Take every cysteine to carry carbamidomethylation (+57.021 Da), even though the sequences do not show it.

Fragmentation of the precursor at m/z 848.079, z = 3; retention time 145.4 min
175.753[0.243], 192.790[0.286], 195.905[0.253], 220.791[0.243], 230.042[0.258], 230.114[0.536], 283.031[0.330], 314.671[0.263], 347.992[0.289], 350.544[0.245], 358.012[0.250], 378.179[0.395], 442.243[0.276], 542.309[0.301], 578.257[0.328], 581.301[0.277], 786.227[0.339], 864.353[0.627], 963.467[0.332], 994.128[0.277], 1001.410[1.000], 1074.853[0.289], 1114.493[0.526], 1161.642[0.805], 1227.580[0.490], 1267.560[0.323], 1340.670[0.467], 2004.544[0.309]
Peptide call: AGTTWTQEIVDLLIHNGDAEACK
Match probability: 0.90
Other candidates: none
Modifications: only the fixed ones | Elemental formula: C109H172N30O38S | Monoisotopic mass: 2541.2170 Da | Backbone bonds with an ion: 8 of 22 | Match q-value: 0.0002 | From protein: Sulfotransferase (SULT1C4, A0A671YMK0) | Neutral mass: 2541.215 Da | Residues whose order the peaks leave open: A1-T3, T4-D11, N16-D18, A19-E20, A21-K23
Ions assigned:
ion	m/z
y3 +ACK	378.179
y5 +AE	578.257
y8 +NGD	864.353
y9 +H	1001.410
y10 +I	1114.493
y11 +L	1227.580
y12 +L	1340.670
b3 +AGT	230.114

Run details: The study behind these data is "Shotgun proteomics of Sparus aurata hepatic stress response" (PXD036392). In terms of species, the sample is from Sparus aurata. The proteins were cleaved with trypsin. MS/MS acquired on Q Exactive.